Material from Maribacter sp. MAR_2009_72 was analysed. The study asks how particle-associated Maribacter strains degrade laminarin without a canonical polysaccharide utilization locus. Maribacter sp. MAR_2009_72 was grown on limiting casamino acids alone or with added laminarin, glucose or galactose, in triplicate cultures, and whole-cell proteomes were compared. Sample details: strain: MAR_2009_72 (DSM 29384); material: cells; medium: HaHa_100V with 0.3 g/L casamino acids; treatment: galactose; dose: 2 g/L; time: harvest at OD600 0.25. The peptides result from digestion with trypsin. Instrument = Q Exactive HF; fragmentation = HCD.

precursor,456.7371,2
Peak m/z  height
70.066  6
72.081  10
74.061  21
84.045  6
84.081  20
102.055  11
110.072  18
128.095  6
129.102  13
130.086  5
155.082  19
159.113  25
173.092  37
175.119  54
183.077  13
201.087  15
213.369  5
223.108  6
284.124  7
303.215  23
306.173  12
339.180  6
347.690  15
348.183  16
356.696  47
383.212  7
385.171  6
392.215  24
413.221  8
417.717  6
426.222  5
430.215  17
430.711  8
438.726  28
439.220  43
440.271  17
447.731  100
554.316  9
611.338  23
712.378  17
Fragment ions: 175.119 = y1, 303.215 = y2, 440.271 = y3, 554.316 = y4, 611.338 = y5, 306.173 = y5 2+, 712.378 = y6, 356.696 = y6 2+, 392.215 = y7 2+, 201.087 = b2, 347.690 = y6-H2O 2+, 348.183 = y6-NH3 2+, 383.212 = y7-H2O 2+, 183.077 = b2-H2O, 284.124 = b3-H2O, 102.055 = a1, 173.092 = a2, 447.731 = parent-H2O 2+, 74.061 = T immonium, 84.045 = E-H2O immonium, 84.081 = K-NH3 immonium, 110.072 = H immonium
Putative peptide: EATGNHKR
Certainty: very high
Modified residues: none
Intensity explained: 70%
Bonds covered: 7 of 7
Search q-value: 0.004
Cleavage: one end was not made by the enzyme
Order not fixed by the main ion series: none